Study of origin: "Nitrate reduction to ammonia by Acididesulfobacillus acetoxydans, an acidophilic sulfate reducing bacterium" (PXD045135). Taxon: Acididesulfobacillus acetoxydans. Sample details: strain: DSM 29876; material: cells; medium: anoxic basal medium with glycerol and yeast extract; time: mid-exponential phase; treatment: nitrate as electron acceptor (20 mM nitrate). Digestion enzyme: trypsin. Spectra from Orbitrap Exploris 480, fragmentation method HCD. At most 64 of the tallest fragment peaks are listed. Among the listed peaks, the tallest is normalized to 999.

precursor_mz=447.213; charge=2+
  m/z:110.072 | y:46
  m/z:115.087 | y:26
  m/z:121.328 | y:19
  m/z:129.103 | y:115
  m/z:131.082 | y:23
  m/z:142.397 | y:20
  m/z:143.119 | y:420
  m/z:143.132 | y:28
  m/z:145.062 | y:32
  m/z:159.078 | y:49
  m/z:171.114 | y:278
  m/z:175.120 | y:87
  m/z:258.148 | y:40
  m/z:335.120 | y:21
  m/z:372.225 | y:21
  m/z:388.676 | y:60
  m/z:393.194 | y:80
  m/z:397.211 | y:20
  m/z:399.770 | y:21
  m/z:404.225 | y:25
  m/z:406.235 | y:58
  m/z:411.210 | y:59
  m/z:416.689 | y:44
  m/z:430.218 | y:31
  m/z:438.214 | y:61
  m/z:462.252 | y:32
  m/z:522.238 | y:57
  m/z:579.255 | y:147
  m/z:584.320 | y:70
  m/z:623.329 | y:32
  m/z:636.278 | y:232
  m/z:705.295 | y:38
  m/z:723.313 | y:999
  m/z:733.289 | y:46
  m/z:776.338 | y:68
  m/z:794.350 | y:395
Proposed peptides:
* VASGGEMSR: 99%
PTMs: none | Monoisotopic mass: 892.4073 Da | Matched intensity: 78% | Protein: DNA repair protein RecN (DEACI_2525, A0A8S0XY97) | Taxon: Acididesulfobacillus acetoxydans | Neutral mass: 892.411 Da | Order taken from the database: M7-S8
Peaks accounted for: y7 723.313, a2 143.119, y8 794.350, b2 171.114, y6 636.278, y5 579.255, y1 175.120, y3 393.194, y8-H2O 776.338, y8-H2O²⁺ 388.676, y4 522.238, internal AS 159.078, b3 258.148, internal SG 145.062, internal AS-CO 131.082